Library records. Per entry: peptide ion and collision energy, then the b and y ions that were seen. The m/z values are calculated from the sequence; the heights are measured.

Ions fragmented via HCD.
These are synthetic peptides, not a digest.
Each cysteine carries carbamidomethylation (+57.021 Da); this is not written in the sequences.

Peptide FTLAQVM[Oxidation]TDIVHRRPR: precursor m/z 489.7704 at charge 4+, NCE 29
175.1190=0.14 "y1"
249.1234=0.37 "b2"
311.8666=0.07 "y7+++"
362.2074=0.11 "b3"
432.9033=0.07 "y10+++"
465.9261=0.22 "y11+++"
467.2963=0.31 "y7++"
508.6123=0.16 "y12+++"
532.2913=0.72 "y13+++"
561.3031=0.07 "b5"
569.9860=1.00 "y14+++"
575.3336=0.51 "y9++"
603.6686=0.27 "y15+++"
648.8513=0.71 "y10++"
698.3855=0.69 "y11++"
762.4148=0.43 "y12++"
797.9333=0.53 "y13++"

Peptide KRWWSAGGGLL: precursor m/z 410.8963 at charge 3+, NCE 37
132.1019=1.00 "y1"
245.1860=0.04 "y2"
285.2033=0.06 "b2"
372.7007=0.02 "b5++"
465.2407=0.03 "b8++"
493.7514=0.03 "b9++"
657.3620=0.05 "b4"
744.3940=0.05 "b5"
872.4526=0.02 "b7"
929.4741=0.02 "b8"
986.4955=0.38 "b9"

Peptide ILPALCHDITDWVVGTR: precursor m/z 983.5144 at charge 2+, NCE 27
175.1190=0.02 "y1"
227.1754=0.03 "b2"
324.2282=0.01 "b3"
333.1881=0.04 "y3"
395.2653=0.04 "b4"
432.2565=0.03 "y4"
508.3493=0.02 "b5"
531.3250=0.02 "y5"
649.8280=0.02 "y11++"
668.3800=0.02 "b6"
717.4042=0.11 "y6"
729.8433=0.05 "y12++"
786.3854=0.05 "y13++"
805.4389=0.01 "b7"
821.9039=0.01 "y14++"
832.4312=0.02 "y7"
870.4303=1.00 "y15++"
920.4658=0.02 "b8"
926.9724=0.06 "y16++"
933.4789=0.05 "y8"
1033.5499=0.02 "b9"
1046.5629=0.05 "y9"
1161.5898=0.09 "y10"
1249.6245=0.05 "b11"
1298.6488=0.10 "y11"
1458.6794=0.08 "y12"
1534.7722=0.01 "b13"
1571.7634=0.01 "y13"
1633.8407=0.01 "b14"
1642.8007=0.02 "y14"
1739.8534=0.04 "y15"

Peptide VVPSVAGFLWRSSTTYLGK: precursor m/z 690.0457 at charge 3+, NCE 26
147.1128=0.01 "y1"
199.1441=0.17 "b2"
204.1343=0.03 "y2"
317.2183=0.01 "y3"
480.2816=0.01 "y4"
599.8144=0.01 "y10++"
656.3564=0.01 "y11++"
729.8906=0.02 "y12++"
758.4014=0.14 "y13++"
793.9199=0.22 "y14++"
794.9277=0.07 "b15++"
843.4541=0.16 "y15++"
886.9702=0.23 "y16++"
935.4965=1.00 "y17++"

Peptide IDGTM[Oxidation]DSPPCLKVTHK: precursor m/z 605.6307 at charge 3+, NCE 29
147.1128=0.47 "y1"
229.1183=0.22 "b2"
385.2194=0.14 "y3"
540.3051=0.57 "y9++"
583.8212=0.43 "y10++"
641.3347=0.20 "y11++"
714.8524=0.47 "y12++"
765.3762=0.17 "y13++"
793.8869=0.38 "y14++"
851.4004=1.00 "y15++"
982.5502=0.22 "y8"
1079.6030=0.21 "y9"

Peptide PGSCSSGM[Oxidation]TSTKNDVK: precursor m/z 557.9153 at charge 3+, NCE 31
147.1128=0.26 "y1"
155.0815=0.11 "b2"
242.1135=0.06 "b3"
246.1812=0.89 "y2"
475.2511=0.06 "y4"
592.2848=0.10 "y11++"
603.3461=0.06 "y5"
633.2297=0.12 "b7"
635.8008=0.11 "y12++"
713.7823=1.00 "b14++"
715.8162=0.11 "y13++"
759.3322=0.10 "y14++"
787.8429=0.32 "y15++"
791.4258=0.10 "y7"
892.4734=0.10 "y8"

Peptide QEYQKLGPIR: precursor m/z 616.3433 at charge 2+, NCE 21
175.1190=0.22 "y1"
258.1085=0.36 "b2"
385.2558=0.19 "y3"
421.1718=0.16 "b3"
442.2773=1.00 "y4"
487.7927=0.52 "y8++"
549.2303=0.19 "b4"
552.3140=0.14 "y9++"
555.3613=0.77 "y5"
677.3253=0.16 "b5"
683.4563=0.27 "y6"
790.4094=0.26 "b6"
811.5148=0.25 "y7"
974.5782=0.59 "y8"
1057.5676=0.10 "b9"